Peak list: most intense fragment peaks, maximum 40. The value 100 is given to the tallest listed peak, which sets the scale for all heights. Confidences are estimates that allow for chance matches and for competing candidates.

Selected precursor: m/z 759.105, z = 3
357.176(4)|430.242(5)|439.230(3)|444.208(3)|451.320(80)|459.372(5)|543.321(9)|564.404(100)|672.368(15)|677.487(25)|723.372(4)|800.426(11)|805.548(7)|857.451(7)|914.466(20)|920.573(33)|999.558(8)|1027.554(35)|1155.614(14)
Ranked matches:
- SRSVIEQGGIQTVDQLIK[TMTpro]	99%
Mods: a TMTpro tag on K18
Monoisotopic mass: 2274.2868 Da
Bonds covered: 13 of 17
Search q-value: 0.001
Protein: Programmed cell death 6-interacting protein (PDCD6IP, Q8WUM4)
Location: 421-438
Fragment assignments:
564.404	y2
451.320	y1
1027.554	b10
920.573	y5
677.487	y3
914.466	b9
672.368	b6
1155.614	b11
800.426	b7
543.321	b5
999.558	a10
857.451	b8
805.548	y4
430.242	b4
357.176	internal DQL
444.208	internal QTVD

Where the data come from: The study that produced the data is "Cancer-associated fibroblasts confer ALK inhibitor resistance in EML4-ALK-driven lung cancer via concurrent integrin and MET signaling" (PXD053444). The sample was obtained from Homo sapiens. Sample conditions: run type: fraction series; extract: whole proteome (no phospho-enrichment); tmt channels: vehicle (DMSO) or ALK inhibitor (AL1), monoculture or coculture with fibroblasts, 4 replicates each; fraction: 11. Protease for the digest: trypsin. Instrument of acquisition: Q Exactive.